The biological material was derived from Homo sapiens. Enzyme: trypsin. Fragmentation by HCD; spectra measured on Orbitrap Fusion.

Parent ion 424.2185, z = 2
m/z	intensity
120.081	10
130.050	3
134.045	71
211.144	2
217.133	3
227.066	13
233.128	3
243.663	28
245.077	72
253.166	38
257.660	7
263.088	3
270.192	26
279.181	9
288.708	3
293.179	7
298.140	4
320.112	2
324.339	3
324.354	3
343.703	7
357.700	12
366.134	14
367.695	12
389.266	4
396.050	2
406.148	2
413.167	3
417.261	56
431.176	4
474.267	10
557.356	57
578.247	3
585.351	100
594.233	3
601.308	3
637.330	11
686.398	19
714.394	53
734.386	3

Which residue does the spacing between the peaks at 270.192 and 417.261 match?
The match is phenylalanine (F): gap 147.069, residue mass 147.068.

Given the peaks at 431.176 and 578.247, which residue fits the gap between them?
Spacing 147.071 -> phenylalanine (F), residue mass 147.068.

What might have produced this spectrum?
LRFPAED
P(correct): 0.95

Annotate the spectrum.
585.351 [b5+]; 245.077 [y2-H2O+]; 134.045 [y1+]; 557.356 [a5+]; 417.261 [b3+]; 714.394 [b6+]; 253.166 [b2-NH3+]; 270.192 [b2+]; 686.398 [a6+]; 357.700 [b6++]; 120.081 [imm F]; 257.660 [b4++]; 293.179 [b5++]; 389.266 [a3+]; 298.140 [int(PAE)]; 431.176 [y4+]; 413.167 [y4-H2O+]; 263.088 [y2+]; 578.247 [y5+]

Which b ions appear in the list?
b2, b3, b4, b5 and b6.

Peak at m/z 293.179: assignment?
Identity of m/z 293.179: b5++ - the first 5 residues (LRFPA), charge 2+.

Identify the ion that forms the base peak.
Ion b5+ is the peak at m/z 585.351: the first 5 residues (LRFPA), charge 1+.

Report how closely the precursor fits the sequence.
A theoretical m/z of 424.2191 puts the error at -1.3 ppm.